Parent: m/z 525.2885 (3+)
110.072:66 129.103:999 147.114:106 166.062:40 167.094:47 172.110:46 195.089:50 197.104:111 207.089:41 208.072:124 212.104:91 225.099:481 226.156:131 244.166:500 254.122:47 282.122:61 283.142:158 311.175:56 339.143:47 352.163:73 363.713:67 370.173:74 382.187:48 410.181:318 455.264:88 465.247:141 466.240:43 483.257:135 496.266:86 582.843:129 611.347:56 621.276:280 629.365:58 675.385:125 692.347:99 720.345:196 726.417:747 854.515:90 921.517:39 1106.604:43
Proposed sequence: SHGGAPNVKPGQSLPK (99%)
PTMs: none | Calculated mass: 1572.8372 Da | Intensity explained: 89% | Organism: Saccharomyces cerevisiae | Precursor neutral mass: 1572.844 Da | Residues the ladder does not order: S1-H2, G11-L14
Identified fragments: 147.114: y1, 244.166: y2, 629.365: y6, 726.417: y7, 363.713: y7²⁺, 854.515: y8, 582.843: y11²⁺, 675.385: y14²⁺, 225.099: b2, 282.122: b3, 339.143: b4, 410.181: b5, 254.122: b6²⁺, 621.276: b7, 720.345: b8, 129.103: y1-H2O, 226.156: y2-H2O, 207.089: b2-H2O, 352.163: b8-NH3²⁺, 197.104: a2, 382.187: a5, 692.347: a8, 167.094: int(HG-CO), 195.089: int(HG), 212.104: int(PN), 283.142: int(APN), 311.175: int(PNV), 370.173: int(PGQS), 483.257: int(PGQSL), 110.072: immonium H

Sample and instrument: The sample is from Saccharomyces cerevisiae. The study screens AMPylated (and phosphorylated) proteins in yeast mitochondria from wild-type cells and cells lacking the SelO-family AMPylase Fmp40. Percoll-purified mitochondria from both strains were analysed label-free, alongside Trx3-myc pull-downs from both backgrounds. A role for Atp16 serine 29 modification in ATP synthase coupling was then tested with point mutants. Recorded for this sample: material: mitochondria; genotype: wild type; method: Orbitrap Exploris 480, DDA positive mode. The digestion used trypsin. Tandem mass spectra were obtained by HCD.